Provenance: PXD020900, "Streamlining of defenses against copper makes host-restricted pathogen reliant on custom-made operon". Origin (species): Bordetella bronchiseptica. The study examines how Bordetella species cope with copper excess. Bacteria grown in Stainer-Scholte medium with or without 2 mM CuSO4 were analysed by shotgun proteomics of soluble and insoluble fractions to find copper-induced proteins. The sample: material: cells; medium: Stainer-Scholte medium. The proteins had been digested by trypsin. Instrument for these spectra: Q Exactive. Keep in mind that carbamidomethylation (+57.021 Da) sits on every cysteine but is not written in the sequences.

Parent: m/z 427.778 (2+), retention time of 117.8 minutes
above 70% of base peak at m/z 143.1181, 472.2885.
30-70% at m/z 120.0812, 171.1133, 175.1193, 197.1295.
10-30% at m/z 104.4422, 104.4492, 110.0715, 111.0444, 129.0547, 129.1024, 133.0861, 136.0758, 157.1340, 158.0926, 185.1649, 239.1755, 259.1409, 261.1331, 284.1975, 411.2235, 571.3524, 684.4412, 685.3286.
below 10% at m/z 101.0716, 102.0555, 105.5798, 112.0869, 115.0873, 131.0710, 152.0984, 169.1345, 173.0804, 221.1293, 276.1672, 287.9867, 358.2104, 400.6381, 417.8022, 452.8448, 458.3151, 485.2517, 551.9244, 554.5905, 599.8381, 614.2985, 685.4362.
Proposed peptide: GLLVPVTR
Est. probability: 99%
Competing matches: none close
Modifications: none
Molecular formula: C39H71N11O10
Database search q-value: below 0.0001
Protein: Sulfate adenylyltransferase subunit 2 (cysD, A0ABR4RA44)
Taxon: Bordetella bronchiseptica
Fragment matches:
* 175.1193 = y1
* 276.1672 = y2
* 472.2885 = y4
* 571.3524 = y5
* 684.4412 = y6
* 171.1133 = b2
* 284.1975 = b3
* 158.0926 = y1-NH3
* 259.1409 = y2-NH3
* 358.2104 = y3-NH3
* 143.1181 = a2
* 169.1345 = internal VP-CO
* 197.1295 = internal VP
* 112.0869 = imm. R-NH3